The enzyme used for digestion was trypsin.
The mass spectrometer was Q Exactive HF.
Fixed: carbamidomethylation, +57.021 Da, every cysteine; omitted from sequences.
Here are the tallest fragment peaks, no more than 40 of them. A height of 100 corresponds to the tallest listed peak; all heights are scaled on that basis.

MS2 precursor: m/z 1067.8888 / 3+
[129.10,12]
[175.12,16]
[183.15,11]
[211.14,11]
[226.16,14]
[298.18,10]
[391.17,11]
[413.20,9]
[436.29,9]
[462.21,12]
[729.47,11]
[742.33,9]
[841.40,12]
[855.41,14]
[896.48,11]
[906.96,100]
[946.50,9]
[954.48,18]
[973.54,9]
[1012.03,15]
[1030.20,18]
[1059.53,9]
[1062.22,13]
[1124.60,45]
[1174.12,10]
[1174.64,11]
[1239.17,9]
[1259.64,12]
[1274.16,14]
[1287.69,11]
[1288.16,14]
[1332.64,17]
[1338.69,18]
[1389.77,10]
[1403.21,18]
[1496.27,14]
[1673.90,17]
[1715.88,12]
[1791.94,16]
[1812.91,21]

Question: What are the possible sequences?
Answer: LPSVEEAEVPKPLPPASKDEDEDIQSILR (almost certain)

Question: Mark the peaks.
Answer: y16^2+ = 906.96, y20^2+ = 1124.60, y16 = 1812.91, y24^2+ = 1338.69, y28^3+ = 1030.20, b9 = 954.48, y25^2+ = 1403.21, y11 = 1332.64, y1 = 175.12, y18^2+ = 1012.03, b8 = 855.41, y27^2+ = 1496.27, y23^2+ = 1274.16, int. PK = 226.16, prec-NH3^3+ = 1062.22, a2 = 183.15, b2 = 211.14, y21^2+ = 1174.12, b13 = 1389.77, b3 = 298.18, y8 = 973.54, int. PSVE = 413.20, int. PKPL = 436.29